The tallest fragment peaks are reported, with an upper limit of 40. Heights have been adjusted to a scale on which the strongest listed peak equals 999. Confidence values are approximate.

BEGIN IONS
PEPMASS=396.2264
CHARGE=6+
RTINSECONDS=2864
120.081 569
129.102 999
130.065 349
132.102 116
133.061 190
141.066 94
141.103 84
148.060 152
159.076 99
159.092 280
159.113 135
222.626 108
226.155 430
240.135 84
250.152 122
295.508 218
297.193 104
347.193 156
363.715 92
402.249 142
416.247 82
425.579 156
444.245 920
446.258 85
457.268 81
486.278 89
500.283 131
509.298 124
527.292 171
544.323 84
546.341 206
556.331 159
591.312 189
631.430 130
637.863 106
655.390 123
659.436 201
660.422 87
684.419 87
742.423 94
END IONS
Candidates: {"GERALKAWSVARLSQKFPKAE": 0.90}
PTMs: none | Elemental formula: C107H174N32O29 | Precursor mass error: +1.0 ppm | Matched intensity: 49% | Cleavages seen: 9 of 20 | Protein's organism: Bos taurus
Matched peaks: imm. F = 120.08, y1 = 148.06, a2 = 159.08, imm. W = 159.09, y4++ = 222.63, PK internal = 226.16, PKA internal = 297.19, y3 = 347.19, b7++ = 363.72, y11+++ = 425.58, y4 = 444.25, b14+++ = 509.30, b5 = 527.29, y5 = 591.31, y11++ = 637.86, b6 = 655.39, b20+++ = 742.42

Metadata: The study's record names Escherichia coli and Homo sapiens. The analysis was done without digesting the sample with a protease. Which instrument and fragmentation? Orbitrap Exploris 480 and HCD.